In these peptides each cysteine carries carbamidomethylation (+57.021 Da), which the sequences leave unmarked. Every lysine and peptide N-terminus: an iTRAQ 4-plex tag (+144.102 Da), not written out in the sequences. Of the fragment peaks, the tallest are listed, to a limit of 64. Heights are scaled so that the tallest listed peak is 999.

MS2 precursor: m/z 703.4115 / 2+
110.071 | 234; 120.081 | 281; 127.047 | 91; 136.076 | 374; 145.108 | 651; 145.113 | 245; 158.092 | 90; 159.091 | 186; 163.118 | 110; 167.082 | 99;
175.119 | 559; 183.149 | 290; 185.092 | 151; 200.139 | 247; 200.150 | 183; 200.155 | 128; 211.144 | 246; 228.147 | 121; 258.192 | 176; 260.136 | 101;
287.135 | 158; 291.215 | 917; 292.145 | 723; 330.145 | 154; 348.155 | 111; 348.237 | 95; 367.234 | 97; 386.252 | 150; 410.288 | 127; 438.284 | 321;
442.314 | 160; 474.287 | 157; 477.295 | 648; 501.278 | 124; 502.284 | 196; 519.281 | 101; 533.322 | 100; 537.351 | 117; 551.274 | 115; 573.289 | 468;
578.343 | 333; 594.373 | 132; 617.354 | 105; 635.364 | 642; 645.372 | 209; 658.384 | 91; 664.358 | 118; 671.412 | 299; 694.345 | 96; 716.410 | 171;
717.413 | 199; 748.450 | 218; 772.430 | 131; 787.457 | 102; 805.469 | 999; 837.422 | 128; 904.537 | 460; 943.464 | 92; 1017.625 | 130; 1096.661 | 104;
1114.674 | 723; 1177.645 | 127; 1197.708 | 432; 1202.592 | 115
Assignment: M[+15.9949]PLVGLGTWK - 0.50; alternatively M[+15.9949]PIVGLGTWK - 0.50
Observed mass: 1404.808 Da
Peak labels for the first candidate:
m/z 145.108: cleaved tag
m/z 159.091: imm W
m/z 183.149: internal-PL-CO
m/z 211.144: internal-PL
m/z 291.215: y1
m/z 292.145: b1
m/z 367.234: internal-PLVG
m/z 438.284: b3-CH4SO
m/z 474.287: a3
m/z 477.295: y2
m/z 502.284: b3
m/z 537.351: b4-CH4SO
m/z 578.343: y3
m/z 594.373: b5-CH4SO
m/z 617.354: y4-H2O
m/z 635.364: y4
m/z 671.412: precursor-CH4SO^2
m/z 748.450: y5
m/z 787.457: y6-H2O
m/z 805.469: y6
m/z 904.537: y7
m/z 1017.625: y8
m/z 1096.661: y9-H2O
m/z 1114.674: y9

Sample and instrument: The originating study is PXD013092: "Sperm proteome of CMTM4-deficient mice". The sample analysed here came from Mus musculus. Sample details: material: sperm; itraq mix: Cmtm4 knockout and wild type. Protease used: trypsin. The instrument in this experiment was Q Exactive.